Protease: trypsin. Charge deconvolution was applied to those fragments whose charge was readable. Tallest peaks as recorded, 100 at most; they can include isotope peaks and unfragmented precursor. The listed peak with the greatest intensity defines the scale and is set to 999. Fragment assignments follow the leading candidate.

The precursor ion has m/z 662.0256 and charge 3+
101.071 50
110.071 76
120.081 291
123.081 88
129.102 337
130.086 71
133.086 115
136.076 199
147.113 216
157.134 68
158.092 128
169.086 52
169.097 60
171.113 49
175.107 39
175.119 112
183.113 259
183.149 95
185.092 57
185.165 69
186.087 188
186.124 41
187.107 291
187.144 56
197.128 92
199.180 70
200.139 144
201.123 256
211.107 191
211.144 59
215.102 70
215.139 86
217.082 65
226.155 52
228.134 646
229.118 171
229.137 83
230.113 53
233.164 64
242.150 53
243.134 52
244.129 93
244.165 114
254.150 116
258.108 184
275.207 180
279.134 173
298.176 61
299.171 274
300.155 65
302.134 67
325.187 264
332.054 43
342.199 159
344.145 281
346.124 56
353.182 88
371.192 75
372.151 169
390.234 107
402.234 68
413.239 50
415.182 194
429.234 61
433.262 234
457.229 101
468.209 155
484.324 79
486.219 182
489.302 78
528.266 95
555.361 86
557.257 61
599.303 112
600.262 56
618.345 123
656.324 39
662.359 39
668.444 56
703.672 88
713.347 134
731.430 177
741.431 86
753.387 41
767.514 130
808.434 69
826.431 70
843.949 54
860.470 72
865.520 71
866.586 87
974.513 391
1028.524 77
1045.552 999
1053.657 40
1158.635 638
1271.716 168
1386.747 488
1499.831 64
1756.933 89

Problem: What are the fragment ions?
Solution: [(147.11, "y1 +K"), (275.21, "y2 +K"), (390.23, "y3 +D"), (489.30, "y4 +V"), (618.35, "y5 +E"), (731.43, "y6 +L"), (860.47, "y7 +E"), (974.51, "y8 +N"), (1045.55, "y9 +A"), (1158.64, "y10 +I"), (1271.72, "y11 +I"), (1386.75, "y12 +D"), (1499.83, "y13 +I"), (1756.93, "y16 +AAD"), (228.13, "b2 +IN"), (299.17, "b3 +A"), (713.35, "b7"), (826.43, "b8 +I"), (129.10, "y1-H2O"), (130.09, "y1-NH3"), (187.11, "y3-NH3++"), (1028.52, "y9-NH3"), (211.11, "b2-NH3"), (353.18, "b4-NH3"), (468.21, "b5-NH3"), (200.14, "a2"), (158.09, "internal-NA-CO"), (186.09, "internal-NA"), (201.12, "internal-DI-CO"), (215.10, "internal-VD"), (215.14, "internal-EL-CO"), (229.12, "internal-DI"), (243.13, "internal-EL"), (244.13, "internal-DK"), (258.11, "internal-AAD"), (300.16, "internal-ADI"), (342.20, "internal-IDI"), (344.15, "internal-DID"), (371.19, "internal-AADI"), (372.15, "internal-NAAD"), (413.24, "internal-DIIA"), (415.18, "internal-ADID"), (457.23, "internal-DIDI"), (486.22, "internal-NELE"), (229.14, "b2 iso1")]

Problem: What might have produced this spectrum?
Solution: INAADIDIIANELEVDKK (99%)